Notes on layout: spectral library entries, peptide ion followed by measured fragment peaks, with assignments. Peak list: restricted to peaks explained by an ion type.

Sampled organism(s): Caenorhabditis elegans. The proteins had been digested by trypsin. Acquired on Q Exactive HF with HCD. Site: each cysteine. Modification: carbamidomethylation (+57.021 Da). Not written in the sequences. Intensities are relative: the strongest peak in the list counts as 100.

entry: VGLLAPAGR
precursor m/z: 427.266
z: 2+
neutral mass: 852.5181
Peak m/z  rel. int.  ion
86.097  100  immonium L/I
471.268  46  y5
72.081  44  immonium V
400.231  41  y4
584.351  38  y6
270.182  20  b3
754.457  16  y8
284.198  11  int GLL
157.098  11  b2
129.103  5  a2
175.119  4  y1
355.234  4  int GLLA
70.065  3  immonium P
$$$$
Certainty: 99%

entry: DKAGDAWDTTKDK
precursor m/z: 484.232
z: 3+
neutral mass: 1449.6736
Peak m/z  rel. int.  ion
129.102  100  y1-H2O
159.091  69  immonium W
707.356  25  y6
147.113  22  y1
226.118  18  b2-H2O
130.086  18  y1-NH3
244.091  17  int AGD
558.250  10  b6
244.130  9  b2
592.328  8  y5
491.282  8  y4
604.279  7  y11 2+
390.234  5  y3
262.140  5  y2
$$$$
Certainty: 99%

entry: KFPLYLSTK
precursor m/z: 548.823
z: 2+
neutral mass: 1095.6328
Peak m/z  rel. int.  ion
129.102  100  y1-H2O
821.476  40  y7
84.081  39  immonium K-NH3
611.338  12  y5
374.207  10  int PLY
411.243  9  y7 2+
335.192  7  y3
86.097  7  immonium L/I
276.171  7  b2
258.160  7  b2-H2O
120.081  4  immonium F
968.541  3  y8
147.113  3  y1
448.274  3  y4
101.108  3  a1
248.159  3  y2
724.420  2  y6
259.144  2  b2-NH3
487.293  2  int PLYL
$$$$
Certainty: 99%